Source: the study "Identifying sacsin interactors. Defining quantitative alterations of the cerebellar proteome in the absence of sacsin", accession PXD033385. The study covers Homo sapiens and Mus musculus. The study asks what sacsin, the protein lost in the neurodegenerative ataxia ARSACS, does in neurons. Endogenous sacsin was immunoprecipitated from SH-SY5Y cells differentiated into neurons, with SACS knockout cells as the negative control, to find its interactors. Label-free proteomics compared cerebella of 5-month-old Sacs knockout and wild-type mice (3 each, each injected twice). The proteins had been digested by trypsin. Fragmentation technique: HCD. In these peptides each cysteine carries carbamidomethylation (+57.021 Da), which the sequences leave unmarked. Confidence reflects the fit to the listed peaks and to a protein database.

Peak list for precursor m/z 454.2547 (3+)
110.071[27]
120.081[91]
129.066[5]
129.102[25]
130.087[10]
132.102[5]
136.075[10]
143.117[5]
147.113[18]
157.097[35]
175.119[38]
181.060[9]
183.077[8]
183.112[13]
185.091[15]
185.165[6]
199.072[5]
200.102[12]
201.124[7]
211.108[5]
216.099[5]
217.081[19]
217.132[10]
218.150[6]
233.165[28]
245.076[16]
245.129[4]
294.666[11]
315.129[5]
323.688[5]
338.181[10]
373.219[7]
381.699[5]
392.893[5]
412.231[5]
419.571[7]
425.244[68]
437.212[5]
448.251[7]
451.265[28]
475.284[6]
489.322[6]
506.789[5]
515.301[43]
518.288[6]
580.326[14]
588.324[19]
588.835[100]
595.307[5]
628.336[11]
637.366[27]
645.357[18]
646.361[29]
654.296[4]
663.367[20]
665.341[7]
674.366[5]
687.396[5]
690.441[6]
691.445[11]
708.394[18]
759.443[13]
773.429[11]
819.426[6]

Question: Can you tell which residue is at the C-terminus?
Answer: R, that is, arginine.

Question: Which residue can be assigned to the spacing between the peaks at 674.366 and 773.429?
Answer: Taking the difference yields 99.063, in agreement with valine (V), residue mass 99.068.

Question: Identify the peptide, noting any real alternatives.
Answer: SPFSRVVHLYR - almost certain, 99%

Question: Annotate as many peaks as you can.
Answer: 110.071 H immonium | 120.081 F immonium | 136.075 Y immonium | 157.097 a2 | 175.119 y1 | 185.091 b2 | 217.132 internal-PF-CO | 245.129 internal-PF | 294.666 y4(2+) | 338.181 y2 | 392.893 y9(3+) | 425.244 y10(3+) | 448.251 precursor-H2O(3+) | 451.265 y3 | 506.789 y8-NH3(2+) | 515.301 y8(2+) | 580.326 y9-NH3(2+) | 588.324 y4 | 588.835 y9(2+) | 637.366 y10(2+) | 674.366 b6 | 687.396 y5 | 773.429 b7